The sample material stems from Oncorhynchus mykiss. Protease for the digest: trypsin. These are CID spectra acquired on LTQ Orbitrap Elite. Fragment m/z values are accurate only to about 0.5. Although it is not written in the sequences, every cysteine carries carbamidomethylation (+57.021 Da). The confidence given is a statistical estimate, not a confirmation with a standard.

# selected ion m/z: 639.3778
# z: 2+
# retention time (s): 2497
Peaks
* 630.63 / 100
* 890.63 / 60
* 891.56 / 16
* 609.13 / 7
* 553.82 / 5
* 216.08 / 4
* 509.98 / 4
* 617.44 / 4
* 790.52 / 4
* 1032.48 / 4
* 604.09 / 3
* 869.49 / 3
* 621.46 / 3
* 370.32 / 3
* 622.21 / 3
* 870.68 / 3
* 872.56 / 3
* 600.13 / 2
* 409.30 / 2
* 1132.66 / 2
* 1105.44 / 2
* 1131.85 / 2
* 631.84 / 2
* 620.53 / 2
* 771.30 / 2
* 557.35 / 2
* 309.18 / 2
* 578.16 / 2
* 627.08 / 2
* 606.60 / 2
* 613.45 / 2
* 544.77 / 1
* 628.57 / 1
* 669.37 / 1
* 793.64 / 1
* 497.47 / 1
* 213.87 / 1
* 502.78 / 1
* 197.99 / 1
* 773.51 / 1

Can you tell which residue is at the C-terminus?
K = lysine.

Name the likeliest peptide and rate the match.
ATSKPLASIYVK (99%)

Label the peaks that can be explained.
b4-H2O: 370.32
y3: 409.30
y9^2: 509.98
y11^2: 604.09
y5: 609.13
prec-H2O^2: 630.63
b7: 669.37
b9: 869.49
y8-H2O: 872.56
y8: 890.63
y8+i: 891.56
b10: 1032.48
b11: 1131.85

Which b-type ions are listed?
b7, b9, b10 and b11.